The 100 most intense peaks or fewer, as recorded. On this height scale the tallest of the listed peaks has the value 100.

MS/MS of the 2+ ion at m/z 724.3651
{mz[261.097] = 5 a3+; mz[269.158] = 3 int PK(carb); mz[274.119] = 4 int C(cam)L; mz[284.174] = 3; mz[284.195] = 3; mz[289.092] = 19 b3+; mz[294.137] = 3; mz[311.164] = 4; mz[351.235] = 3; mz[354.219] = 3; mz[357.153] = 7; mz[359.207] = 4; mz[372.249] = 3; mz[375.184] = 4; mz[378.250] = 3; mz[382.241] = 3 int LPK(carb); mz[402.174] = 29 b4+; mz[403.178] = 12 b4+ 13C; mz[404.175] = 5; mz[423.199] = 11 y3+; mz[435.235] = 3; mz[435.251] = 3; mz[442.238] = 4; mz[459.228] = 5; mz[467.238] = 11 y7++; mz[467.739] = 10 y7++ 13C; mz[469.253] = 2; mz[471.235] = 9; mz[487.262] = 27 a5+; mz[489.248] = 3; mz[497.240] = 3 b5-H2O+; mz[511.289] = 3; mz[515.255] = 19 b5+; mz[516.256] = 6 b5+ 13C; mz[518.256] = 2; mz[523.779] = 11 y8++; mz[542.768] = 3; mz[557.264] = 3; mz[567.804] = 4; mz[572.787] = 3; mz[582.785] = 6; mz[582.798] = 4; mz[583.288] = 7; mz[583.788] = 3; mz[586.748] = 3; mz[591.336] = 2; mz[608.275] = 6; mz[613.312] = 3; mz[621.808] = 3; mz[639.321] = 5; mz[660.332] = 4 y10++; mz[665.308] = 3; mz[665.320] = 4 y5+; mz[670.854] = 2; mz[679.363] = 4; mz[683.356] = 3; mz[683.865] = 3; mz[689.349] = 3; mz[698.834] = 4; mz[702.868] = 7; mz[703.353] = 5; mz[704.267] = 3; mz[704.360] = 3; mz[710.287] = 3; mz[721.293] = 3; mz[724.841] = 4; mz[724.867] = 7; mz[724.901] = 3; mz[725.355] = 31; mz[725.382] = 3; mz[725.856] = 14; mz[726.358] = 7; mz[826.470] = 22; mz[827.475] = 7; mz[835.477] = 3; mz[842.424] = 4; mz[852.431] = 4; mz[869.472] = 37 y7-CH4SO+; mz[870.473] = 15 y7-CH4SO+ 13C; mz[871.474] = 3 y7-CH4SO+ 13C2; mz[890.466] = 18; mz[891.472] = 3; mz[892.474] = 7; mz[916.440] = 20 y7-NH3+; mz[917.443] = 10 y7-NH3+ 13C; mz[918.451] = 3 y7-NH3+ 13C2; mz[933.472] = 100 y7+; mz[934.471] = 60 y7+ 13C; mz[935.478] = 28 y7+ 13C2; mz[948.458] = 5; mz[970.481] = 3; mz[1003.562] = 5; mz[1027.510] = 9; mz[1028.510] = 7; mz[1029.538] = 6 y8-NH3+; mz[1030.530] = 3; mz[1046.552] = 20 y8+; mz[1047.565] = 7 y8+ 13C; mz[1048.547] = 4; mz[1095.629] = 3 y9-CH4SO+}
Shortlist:
#1 GAC(cam)LLPK(carb)IETM(ox)R	probable, 90%
Molecular formula: C60H106N18O19S2
Precursor mass error: -11.5 ppm
Matched intensity: 58%
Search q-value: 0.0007
Precursor neutral mass: 1446.716 Da
Order taken from the database: G1-A2, P6-K7, I8-E9, T10-R12

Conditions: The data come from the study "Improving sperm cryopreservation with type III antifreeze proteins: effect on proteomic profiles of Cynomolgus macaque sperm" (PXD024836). The peptides come from proteins digested with trypsin. The experiment used timsTOF Pro as its mass spectrometer.